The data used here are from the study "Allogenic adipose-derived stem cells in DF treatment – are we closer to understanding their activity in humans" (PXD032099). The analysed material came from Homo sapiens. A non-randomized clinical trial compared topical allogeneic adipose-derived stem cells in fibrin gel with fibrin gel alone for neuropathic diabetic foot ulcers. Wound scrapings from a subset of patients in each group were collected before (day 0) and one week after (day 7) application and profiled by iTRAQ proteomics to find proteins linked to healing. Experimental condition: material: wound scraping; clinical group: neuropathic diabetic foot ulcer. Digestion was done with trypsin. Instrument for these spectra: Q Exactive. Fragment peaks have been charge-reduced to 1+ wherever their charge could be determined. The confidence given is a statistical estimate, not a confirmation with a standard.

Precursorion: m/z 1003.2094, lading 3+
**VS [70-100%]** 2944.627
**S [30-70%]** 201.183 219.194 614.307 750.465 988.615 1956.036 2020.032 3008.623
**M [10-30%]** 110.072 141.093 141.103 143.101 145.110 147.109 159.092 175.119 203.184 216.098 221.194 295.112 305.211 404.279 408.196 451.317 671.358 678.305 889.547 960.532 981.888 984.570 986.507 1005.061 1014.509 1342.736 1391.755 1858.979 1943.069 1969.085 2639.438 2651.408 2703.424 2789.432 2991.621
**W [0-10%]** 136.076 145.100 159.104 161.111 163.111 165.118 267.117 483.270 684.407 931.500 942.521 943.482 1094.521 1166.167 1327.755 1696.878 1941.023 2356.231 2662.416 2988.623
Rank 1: SQLQK(+304.21)VPPEWK(+304.21)ALTDM(+15.99)PQMR - 0.40; SQLQK(+304.21)VPPEWK(+304.21)ALTDMPQM(+15.99)R - 0.15
Measured neutral mass: 3006.606 Da
Peaks accounted for, assuming the first:
- 1956.036: y14-CH4SO
- 2020.032: y14
- 988.615: b6
- 614.307: y5-CH4SO
- 981.888: precursor-CH4SO³⁺
- 889.547: b5
- 678.305: y5
- 305.211: tag ion
- 175.119: y1
- 1858.979: y13-CH4SO
- 216.098: b2
- 1014.509: y9-CH4SO
- 159.092: W immonium
- 1342.736: b18-H2O²⁺
- 1696.878: y11
- 2662.416: y17-NH3